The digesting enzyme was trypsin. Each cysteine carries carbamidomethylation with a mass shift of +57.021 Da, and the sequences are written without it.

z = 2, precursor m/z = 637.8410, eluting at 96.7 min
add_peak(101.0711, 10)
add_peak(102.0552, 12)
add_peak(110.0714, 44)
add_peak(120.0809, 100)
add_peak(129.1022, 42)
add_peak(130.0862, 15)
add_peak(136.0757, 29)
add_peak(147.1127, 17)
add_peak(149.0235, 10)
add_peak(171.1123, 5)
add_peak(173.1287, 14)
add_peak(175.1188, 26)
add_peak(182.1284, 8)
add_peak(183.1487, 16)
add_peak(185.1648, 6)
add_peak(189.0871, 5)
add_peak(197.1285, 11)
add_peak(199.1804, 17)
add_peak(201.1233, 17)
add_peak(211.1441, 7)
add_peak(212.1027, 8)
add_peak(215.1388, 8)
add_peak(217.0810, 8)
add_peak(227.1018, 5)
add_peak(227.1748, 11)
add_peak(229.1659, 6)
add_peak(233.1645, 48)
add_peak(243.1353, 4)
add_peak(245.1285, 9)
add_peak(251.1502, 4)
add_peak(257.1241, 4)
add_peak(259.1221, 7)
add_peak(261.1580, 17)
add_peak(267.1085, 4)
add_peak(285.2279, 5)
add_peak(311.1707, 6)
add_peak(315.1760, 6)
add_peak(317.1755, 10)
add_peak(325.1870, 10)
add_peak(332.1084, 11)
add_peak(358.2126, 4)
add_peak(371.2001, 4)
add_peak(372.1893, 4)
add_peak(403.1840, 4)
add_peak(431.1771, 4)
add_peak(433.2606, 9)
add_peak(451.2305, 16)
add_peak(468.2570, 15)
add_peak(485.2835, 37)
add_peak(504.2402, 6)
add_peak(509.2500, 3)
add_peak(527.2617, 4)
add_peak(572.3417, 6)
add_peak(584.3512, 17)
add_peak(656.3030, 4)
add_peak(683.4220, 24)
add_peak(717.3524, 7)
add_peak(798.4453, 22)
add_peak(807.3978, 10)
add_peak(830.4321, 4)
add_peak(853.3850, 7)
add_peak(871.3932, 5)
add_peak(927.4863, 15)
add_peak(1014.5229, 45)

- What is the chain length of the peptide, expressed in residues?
  It contains 11 residues.

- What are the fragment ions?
  y1 +R 175.12
y4 +PNV 485.28
y5 +V 584.35
y6 +V 683.42
y7 +D 798.45
y8 +E 927.49
y9 +S 1014.52
b2 +FL 261.16
y3-NH3 371.20
y4-NH3 468.26
a2 233.16
int LS-CO 173.13
int SE-CO 189.09
int VP 197.13
int LS 201.12
int PN 212.10
int SE 217.08
int VPN 311.17
int SED 332.11
int SEDV 431.18
Imm-E 102.06
Imm-F 120.08

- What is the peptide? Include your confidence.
    FLSEDVVPNVR (99%)

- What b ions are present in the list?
  b2.

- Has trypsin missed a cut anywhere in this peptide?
  The peptide contains none.

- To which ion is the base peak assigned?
  Ion Imm-F is the peak at m/z 120.0809: the immonium ion of phenylalanine.